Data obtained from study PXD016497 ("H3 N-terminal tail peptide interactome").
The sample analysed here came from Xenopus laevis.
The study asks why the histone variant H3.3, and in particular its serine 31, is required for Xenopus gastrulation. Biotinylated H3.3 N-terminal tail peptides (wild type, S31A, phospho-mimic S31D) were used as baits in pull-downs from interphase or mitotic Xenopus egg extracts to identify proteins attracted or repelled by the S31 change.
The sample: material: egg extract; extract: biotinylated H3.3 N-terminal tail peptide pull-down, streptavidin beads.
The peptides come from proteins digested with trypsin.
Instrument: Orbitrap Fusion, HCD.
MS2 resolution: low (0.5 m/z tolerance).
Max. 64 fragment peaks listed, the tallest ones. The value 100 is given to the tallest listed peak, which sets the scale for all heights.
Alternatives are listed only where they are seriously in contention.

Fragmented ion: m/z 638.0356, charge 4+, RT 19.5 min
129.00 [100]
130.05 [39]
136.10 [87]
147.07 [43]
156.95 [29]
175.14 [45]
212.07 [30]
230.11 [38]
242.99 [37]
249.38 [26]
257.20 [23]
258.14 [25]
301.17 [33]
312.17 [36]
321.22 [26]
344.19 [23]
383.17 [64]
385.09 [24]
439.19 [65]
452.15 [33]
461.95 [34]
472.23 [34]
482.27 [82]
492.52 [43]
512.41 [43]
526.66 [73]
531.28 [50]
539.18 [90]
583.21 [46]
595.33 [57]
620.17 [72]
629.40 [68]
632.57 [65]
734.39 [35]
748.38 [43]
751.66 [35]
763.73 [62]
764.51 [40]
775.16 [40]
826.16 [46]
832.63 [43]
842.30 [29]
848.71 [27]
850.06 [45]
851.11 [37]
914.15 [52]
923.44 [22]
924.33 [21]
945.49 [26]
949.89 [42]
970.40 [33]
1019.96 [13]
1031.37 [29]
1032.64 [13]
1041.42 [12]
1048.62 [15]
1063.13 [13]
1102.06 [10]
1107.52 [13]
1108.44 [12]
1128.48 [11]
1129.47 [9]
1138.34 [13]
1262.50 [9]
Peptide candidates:
#1 GMTQAYAGAGDGSAGFHSGHFVHMR (0.98)
Elemental formula: C109H157N35O33S2 | Precursor error: +0.3 ppm | Bonds covered: 10 of 24 | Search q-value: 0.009 | Measured neutral mass: 2548.113 Da | Residues whose order the peaks leave open: G1-A5, G8-A9, G10-D11, G12-S13, G15-F16, S18-M24
Matched peaks:
129.00 [100] = unassigned
130.05 [39] = unassigned
136.10 [87] = Y immonium
147.07 [43] = unassigned
156.95 [29] = unassigned
175.14 [45] = y1
212.07 [30] = unassigned
230.11 [38] = unassigned
242.99 [37] = unassigned
249.38 [26] = unassigned
257.20 [23] = unassigned
258.14 [25] = unassigned
301.17 [33] = unassigned
312.17 [36] = unassigned
321.22 [26] = unassigned
344.19 [23] = unassigned
383.17 [64] = unassigned
385.09 [24] = unassigned
439.19 [65] = unassigned
452.15 [33] = unassigned
461.95 [34] = y12+++
472.23 [34] = unassigned
482.27 [82] = unassigned
492.52 [43] = unassigned
512.41 [43] = unassigned
526.66 [73] = unassigned
531.28 [50] = unassigned
539.18 [90] = unassigned
583.21 [46] = unassigned
595.33 [57] = unassigned
620.17 [72] = b14++
629.40 [68] = unassigned
632.57 [65] = unassigned
734.39 [35] = unassigned
748.38 [43] = unassigned
751.66 [35] = unassigned
763.73 [62] = y14++
764.51 [40] = unassigned
775.16 [40] = unassigned
826.16 [46] = unassigned
832.63 [43] = unassigned
842.30 [29] = unassigned
848.71 [27] = unassigned
850.06 [45] = y16++
851.11 [37] = unassigned
914.15 [52] = y18++
923.44 [22] = unassigned
924.33 [21] = unassigned
945.49 [26] = unassigned
949.89 [42] = y19++
970.40 [33] = y8
1019.96 [13] = unassigned
1031.37 [29] = y20++
1032.64 [13] = unassigned
1041.42 [12] = unassigned
1048.62 [15] = unassigned
1063.13 [13] = unassigned
1102.06 [10] = unassigned
1107.52 [13] = y9
1108.44 [12] = unassigned
1128.48 [11] = unassigned
1129.47 [9] = unassigned
1138.34 [13] = unassigned
1262.50 [9] = unassigned